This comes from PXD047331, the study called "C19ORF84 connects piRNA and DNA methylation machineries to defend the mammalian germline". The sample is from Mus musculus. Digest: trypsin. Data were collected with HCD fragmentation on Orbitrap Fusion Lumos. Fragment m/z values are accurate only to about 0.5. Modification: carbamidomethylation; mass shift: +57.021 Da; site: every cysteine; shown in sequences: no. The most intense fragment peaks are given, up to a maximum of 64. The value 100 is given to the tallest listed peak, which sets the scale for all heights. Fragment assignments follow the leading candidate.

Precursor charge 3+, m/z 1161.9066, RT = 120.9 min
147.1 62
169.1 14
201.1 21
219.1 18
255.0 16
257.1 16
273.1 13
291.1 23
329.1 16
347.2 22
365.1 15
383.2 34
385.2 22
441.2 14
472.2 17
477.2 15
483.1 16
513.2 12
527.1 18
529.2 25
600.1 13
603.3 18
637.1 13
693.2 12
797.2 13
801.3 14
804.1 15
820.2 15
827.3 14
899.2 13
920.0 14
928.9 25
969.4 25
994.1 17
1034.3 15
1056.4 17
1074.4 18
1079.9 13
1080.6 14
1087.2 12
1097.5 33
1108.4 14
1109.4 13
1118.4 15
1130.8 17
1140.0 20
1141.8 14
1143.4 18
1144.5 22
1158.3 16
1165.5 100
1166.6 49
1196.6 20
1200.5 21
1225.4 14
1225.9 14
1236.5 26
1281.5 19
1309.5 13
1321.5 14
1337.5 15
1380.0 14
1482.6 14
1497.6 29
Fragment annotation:
- y4, 472.2
- y5, 529.2
- y8, 827.3
- y10, 969.4
- y12, 1165.5
- y13, 1236.5
- y14, 1337.5
- y22²⁺, 1079.9
- b10, 1097.5
- b11, 1225.4
- b19²⁺, 994.1
- b12-NH3, 1309.5
- b14-H2O, 1482.6
- y15 or b30-H2O²⁺, 1497.6
- y12+i, 1166.6
Match: TPQPETQDSLQTSSQSSALCTAPVAAANLGPSLR [0.90]
PTMs: only the fixed ones
Elemental formula: C144H239N43O55S
Mass error: +0.9 ppm
Matched intensity: 32%
Source protein: Spermatogenesis- and oogenesis-specific basic helix-loop-helix-containing protein 1 (Sohlh1, Q6IUP1)
Protein's organism: Mus musculus
Observed mass: 3482.698 Da